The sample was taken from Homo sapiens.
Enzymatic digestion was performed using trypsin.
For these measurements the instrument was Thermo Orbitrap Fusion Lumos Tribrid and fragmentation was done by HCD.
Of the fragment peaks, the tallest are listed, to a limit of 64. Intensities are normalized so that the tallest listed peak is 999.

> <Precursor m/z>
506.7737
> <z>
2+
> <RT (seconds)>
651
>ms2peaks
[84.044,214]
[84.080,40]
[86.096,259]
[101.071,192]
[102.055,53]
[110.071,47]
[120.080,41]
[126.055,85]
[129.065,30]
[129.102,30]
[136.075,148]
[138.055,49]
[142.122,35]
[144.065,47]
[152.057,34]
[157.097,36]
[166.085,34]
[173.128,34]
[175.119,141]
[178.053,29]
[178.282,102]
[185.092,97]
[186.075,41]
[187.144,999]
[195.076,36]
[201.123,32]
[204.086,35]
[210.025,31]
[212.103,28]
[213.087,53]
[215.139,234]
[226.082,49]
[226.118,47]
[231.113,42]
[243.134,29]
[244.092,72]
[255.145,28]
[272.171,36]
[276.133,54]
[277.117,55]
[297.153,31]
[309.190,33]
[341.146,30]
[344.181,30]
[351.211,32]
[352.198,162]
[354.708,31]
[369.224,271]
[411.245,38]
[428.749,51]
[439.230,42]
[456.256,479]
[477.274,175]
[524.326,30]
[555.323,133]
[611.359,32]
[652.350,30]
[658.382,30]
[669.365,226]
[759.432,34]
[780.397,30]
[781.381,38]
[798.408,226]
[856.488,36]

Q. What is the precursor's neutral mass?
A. Taking the proton mass 1.00728 off the m/z and then multiplying by 2 gives 1011.533 Da.

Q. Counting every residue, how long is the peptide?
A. A total of 9 residues.

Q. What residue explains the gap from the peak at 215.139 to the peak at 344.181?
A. A residue mass of 129.043, that of glutamate (E), matches the observed gap of 129.042.

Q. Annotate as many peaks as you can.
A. 175.12 -> y1, 272.17 -> y2, 369.22 -> y3, 456.26 -> y4, 555.32 -> y5, 669.37 -> y6, 798.41 -> y7, 215.14 -> b2, 344.18 -> b3, 255.15 -> y2-NH3, 351.21 -> y3-H2O, 352.20 -> y3-NH3, 439.23 -> y4-NH3, 780.40 -> y7-H2O, 781.38 -> y7-NH3, 187.14 -> a2, 157.10 -> int SP-CO, 185.09 -> int SP, 226.08 -> int EN-H2O, 243.13 -> int LE, 244.09 -> int EN, 84.04 -> E-H2O immonium, 86.10 -> L/I immonium, 102.06 -> E immonium

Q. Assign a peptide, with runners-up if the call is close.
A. TLENVSPPR
How sure: 99%

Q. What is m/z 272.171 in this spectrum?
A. m/z 272.171 is assigned as y2, that is, the last 2 residues (PR), charge 1+.

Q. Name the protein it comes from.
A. Fibronectin (FN1, P02751), residues 1901 to 1909.

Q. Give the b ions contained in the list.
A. b2 and b3.

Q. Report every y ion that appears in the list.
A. y1, y2, y3, y4, y5, y6 and y7.